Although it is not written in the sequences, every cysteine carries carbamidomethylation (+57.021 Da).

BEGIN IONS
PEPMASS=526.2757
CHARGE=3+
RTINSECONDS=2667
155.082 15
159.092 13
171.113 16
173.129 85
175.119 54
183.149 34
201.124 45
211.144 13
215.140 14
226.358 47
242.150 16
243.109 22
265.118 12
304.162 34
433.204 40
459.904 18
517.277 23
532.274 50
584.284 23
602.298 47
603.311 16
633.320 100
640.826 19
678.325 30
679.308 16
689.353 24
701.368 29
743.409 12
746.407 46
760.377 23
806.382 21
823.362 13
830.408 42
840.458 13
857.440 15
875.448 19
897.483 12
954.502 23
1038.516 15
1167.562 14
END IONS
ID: KVAGMDVELTVEER via the M+1 peak
Assignment confidence: fairly confident, 90%
Other candidates: -
Calculated mass: 1574.7974 Da
Assigned peaks: y1 = 175.119, y2 = 304.162, y3 = 433.204, y4 = 532.274, y5 = 633.320, y6 = 746.407, y7 = 875.448, b6 = 602.298, b7 = 701.368, b8 = 830.408, y7-H2O = 857.440, b2-NH3 = 211.144, b6-H2O = 584.284, int. VA = 171.113, int. TV-CO = 173.129, int. TV = 201.124, int. LT = 215.140

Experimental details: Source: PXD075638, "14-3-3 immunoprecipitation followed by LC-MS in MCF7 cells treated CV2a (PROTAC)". Sample species: Homo sapiens. The proteins had been digested by trypsin. How were the spectra acquired? On Orbitrap Exploris 480, using HCD.